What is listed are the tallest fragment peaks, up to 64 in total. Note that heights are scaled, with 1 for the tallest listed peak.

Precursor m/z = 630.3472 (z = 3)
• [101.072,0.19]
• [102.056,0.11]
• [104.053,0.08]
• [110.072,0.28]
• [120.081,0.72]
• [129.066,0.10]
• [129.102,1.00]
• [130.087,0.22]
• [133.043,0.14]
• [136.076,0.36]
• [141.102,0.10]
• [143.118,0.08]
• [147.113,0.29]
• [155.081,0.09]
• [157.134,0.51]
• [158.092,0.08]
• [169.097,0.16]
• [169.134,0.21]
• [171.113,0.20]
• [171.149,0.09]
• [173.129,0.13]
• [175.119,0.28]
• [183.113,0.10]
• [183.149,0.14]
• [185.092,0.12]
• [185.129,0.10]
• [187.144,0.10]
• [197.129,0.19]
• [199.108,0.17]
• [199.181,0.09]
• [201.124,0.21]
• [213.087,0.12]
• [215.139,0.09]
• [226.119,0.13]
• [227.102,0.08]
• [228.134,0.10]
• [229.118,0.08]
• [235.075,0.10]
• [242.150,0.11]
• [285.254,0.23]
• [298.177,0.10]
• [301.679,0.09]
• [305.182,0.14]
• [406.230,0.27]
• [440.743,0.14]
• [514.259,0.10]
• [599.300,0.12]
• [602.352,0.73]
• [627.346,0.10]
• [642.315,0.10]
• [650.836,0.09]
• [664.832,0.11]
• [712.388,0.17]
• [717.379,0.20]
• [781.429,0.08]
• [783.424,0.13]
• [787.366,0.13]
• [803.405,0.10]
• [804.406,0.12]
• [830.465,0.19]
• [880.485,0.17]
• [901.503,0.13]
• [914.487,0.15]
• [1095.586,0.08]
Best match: TPIKLQC(cam)FALDPVTSAK (secure, 99%)
Formula: C85H141N21O25S
Error: +3.7 ppm
Share of listed intensity explained: 44%
Source protein: Centrosomal protein of 120 kDa (CEP120, Q8N960)
Residues: 73-89
Protein's organism: Homo sapiens
Neutral mass: 1888.020 Da
Order not fixed by the main ion series: T1-P2, I3-F8, P12-V13, S15-A16
Assignments: y1 = 147.113; y3 = 305.182; y4 = 406.230; y6 = 602.352; y6(2+) = 301.679; y7 = 717.379; y8 = 830.465; y9 = 901.503; b2 = 199.108; y1-H2O = 129.102; y1-NH3 = 130.087; y2-NH3 = 201.124; a2 = 171.113; internal-PVT = 298.177; immonium Q = 101.072; immonium F = 120.081; immonium C(cam) = 133.043

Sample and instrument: The sample was prepared from Homo sapiens. Sample details: material: peripheral blood mononuclear cells; treatment: inflammatory stimulation; extract: nuclear proteins; method: Q Exactive LC-MS/MS. The digestion used trypsin. The data were collected using HCD fragmentation.